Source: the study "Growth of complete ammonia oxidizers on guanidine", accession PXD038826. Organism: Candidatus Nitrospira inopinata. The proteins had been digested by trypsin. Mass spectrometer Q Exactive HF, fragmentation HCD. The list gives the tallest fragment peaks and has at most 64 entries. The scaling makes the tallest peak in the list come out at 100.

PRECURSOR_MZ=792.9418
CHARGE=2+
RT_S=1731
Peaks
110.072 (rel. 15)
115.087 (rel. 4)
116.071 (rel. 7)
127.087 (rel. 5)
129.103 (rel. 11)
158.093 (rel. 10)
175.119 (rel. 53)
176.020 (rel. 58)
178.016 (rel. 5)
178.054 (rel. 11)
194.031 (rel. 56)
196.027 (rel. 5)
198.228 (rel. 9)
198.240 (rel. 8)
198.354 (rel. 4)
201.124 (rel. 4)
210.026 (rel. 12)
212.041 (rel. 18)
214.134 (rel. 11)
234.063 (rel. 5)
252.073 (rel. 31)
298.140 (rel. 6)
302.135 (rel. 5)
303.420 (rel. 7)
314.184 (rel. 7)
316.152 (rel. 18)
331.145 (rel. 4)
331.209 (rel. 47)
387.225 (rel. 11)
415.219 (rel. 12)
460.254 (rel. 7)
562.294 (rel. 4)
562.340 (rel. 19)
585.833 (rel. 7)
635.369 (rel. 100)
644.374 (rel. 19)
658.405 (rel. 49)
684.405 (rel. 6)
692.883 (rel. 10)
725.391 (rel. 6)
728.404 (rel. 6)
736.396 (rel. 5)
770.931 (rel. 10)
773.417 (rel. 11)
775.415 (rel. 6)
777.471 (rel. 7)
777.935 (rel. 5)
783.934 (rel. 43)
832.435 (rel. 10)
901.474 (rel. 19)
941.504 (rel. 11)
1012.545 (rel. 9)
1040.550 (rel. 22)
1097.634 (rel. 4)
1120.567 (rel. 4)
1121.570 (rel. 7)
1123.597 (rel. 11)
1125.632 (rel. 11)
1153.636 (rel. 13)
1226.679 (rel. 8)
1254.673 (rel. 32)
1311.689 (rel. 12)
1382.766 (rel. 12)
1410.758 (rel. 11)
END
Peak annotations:
y1-NH3	158.093
y1	175.119
b2	201.124
b3-H2O	298.140
internal SDV	302.135
y3-NH3	314.184
b3	316.152
y3	331.209
a4	387.225
b4	415.219
y4	460.254
y10++	585.833
y11++	635.369
y6	644.374
b6	684.405
y12++	692.883
y13++	736.396
y7	773.417
parent-H2O++	783.934
y8	901.474
b8	941.504
b9	1012.545
y9-NH3	1040.550
a10	1097.634
b10	1125.632
y10-NH3	1153.636
a11	1226.679
b11	1254.673
b12	1311.689
a13	1382.766
b13	1410.758
Interpretation: LSDVIRQEAIEGVR [confident, 99%]
Calculated monoisotopic mass: 1583.8631 Da; Mass error: +3.7 ppm; Matched intensity: 56%; Bond coverage: 12 of 13; Organism: Candidatus Nitrospira; Order taken from the database: I5-R6